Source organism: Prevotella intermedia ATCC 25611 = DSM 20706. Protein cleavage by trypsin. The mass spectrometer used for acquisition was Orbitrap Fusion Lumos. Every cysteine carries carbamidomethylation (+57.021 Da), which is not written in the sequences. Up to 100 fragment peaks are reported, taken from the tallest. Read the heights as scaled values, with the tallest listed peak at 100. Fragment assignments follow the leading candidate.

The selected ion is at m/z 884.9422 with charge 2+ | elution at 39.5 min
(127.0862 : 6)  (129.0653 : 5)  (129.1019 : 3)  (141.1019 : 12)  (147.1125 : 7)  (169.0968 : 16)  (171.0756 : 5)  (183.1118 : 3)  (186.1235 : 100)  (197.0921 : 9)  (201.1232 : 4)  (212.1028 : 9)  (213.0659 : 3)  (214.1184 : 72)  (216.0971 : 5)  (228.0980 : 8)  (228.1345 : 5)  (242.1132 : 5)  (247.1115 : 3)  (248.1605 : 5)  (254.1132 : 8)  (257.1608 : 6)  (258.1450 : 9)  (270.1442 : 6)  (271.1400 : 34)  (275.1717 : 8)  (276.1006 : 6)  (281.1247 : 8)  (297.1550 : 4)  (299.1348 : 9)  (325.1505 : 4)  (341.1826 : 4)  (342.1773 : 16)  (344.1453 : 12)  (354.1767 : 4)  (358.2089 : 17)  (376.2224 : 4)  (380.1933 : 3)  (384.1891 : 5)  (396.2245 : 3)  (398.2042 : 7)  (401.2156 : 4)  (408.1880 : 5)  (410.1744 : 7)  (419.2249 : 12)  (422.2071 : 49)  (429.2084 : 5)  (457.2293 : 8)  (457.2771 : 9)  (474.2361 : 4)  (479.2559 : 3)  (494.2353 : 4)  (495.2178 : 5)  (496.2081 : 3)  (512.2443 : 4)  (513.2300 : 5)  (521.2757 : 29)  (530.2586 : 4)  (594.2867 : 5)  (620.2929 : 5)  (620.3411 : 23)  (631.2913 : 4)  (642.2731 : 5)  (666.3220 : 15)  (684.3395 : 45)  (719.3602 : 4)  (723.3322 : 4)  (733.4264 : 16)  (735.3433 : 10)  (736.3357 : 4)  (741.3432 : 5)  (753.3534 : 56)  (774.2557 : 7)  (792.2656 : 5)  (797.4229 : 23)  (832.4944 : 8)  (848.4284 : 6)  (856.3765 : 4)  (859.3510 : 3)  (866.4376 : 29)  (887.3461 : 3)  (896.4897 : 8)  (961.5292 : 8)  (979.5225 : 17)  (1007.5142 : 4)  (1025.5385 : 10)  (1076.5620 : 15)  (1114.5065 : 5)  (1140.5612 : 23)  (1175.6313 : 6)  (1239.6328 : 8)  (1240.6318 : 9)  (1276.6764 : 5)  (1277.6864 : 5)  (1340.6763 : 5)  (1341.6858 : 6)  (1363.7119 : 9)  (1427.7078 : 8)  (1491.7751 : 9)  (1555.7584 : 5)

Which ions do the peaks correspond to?
y1 147.1125
y2 275.1717
y3 422.2071
y4 521.2757
y5 684.3395
y6 797.4229
y7 896.4897
y8 1025.5385
y9 1140.5612
y10 1239.6328
y11 1340.6763
y12 1427.7078
y14 1555.7584
b2 214.1184
b3 271.1400
b4 342.1773
b5 429.2084
b6 530.2586
y1-H2O 129.1019
y2-H2O 257.1608
y2-NH3 258.1450
y3-CH4SO 358.2089
y4-CH4SO 457.2771
y5-CH4SO 620.3411
y6-CH4SO 733.4264
y7-CH4SO 832.4944
y8-CH4SO 961.5292
y8-H2O 1007.5142
y9-CH4SO 1076.5620
y10-CH4SO 1175.6313
y11-CH4SO 1276.6764
y12-CH4SO 1363.7119
y14-CH4SO 1491.7751
b2-NH3 197.0921
b3-NH3 254.1132
b4-NH3 325.1505
b6-H2O 512.2443
b6-NH3 513.2300
b9-NH3 856.3765
a2 186.1235
a5 401.2156
int. GA 129.0653
int. TV-H2O 183.1118
int. TV 201.1232
int. GAS 216.0971
int. VGA 228.1345
int. VM[Oxidation] 247.1115
int. M[Oxidation]Q 276.1006
int. VDE 344.1453
int. VIY 376.2224
int. YVM[Oxidation] 410.1744
int. DEVI 457.2293
y10 isotope 1240.6318
y11-CH4SO isotope 1277.6864
y11 isotope 1341.6858

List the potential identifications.
NVGASTVDEVIYVM[Oxidation]QK
Estimated probability: 99%
Runners-up: nothing close

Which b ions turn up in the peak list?
b2, b3, b4, b5 and b6.

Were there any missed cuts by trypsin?
No site was missed.